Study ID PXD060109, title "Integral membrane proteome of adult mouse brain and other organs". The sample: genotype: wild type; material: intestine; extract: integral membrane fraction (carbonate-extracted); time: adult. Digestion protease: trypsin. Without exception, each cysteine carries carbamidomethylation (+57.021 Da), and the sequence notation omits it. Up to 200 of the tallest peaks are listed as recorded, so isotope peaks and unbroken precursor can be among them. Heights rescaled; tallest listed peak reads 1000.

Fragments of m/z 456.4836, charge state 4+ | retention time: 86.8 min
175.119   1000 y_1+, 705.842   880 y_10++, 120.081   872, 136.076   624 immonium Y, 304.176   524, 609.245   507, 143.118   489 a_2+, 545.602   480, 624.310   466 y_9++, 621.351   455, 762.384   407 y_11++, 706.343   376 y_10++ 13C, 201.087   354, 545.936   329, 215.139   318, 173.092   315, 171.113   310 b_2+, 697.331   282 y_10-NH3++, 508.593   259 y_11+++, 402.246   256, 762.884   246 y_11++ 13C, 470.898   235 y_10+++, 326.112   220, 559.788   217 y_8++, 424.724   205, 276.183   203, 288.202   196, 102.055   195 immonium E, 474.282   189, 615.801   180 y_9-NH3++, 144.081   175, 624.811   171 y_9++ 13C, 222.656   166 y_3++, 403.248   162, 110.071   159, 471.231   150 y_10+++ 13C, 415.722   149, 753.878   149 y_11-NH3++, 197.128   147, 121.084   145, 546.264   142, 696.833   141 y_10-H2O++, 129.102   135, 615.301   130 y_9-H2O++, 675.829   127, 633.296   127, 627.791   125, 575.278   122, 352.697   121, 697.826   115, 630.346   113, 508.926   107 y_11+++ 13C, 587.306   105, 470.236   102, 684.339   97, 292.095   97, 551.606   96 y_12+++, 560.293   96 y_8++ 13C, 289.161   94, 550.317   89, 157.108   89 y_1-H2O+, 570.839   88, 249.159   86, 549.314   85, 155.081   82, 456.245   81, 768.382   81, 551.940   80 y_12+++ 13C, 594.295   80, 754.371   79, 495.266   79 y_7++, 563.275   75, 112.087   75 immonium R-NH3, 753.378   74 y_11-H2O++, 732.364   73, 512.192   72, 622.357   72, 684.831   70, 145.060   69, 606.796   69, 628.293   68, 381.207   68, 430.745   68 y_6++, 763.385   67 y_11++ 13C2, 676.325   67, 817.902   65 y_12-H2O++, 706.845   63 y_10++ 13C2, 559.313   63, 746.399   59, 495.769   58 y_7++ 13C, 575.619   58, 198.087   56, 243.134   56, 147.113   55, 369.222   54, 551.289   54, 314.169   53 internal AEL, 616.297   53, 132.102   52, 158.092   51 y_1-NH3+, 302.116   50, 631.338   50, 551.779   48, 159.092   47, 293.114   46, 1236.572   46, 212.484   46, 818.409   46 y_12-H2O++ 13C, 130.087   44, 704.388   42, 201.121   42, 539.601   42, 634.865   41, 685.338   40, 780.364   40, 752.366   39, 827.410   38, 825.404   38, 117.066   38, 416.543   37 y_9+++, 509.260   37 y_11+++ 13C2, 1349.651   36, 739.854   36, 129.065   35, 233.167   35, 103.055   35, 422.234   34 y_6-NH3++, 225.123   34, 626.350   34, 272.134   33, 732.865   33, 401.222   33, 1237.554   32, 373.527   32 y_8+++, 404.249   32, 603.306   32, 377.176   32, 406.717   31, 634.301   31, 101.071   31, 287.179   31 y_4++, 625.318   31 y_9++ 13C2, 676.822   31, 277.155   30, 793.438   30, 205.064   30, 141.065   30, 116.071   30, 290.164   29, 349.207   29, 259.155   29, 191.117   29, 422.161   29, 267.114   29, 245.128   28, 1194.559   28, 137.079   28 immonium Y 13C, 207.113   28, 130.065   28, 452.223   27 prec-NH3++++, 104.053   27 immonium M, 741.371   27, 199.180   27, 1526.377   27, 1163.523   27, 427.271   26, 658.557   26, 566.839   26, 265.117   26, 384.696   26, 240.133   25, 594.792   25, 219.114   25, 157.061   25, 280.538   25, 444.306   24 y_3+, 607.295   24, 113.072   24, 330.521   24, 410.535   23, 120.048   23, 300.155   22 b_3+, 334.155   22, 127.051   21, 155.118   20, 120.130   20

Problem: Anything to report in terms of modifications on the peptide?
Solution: Negative.

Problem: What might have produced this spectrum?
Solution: VAELYEEEMRELRR (confidence 0.95)

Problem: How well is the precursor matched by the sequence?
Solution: Using the theoretical m/z of 456.4834, one obtains an error of +0.5 ppm.

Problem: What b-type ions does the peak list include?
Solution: b2 and b3.

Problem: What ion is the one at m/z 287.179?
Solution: Assignment for m/z 287.179: y_4++, i.e. the last 4 residues (ELRR), charge 2+.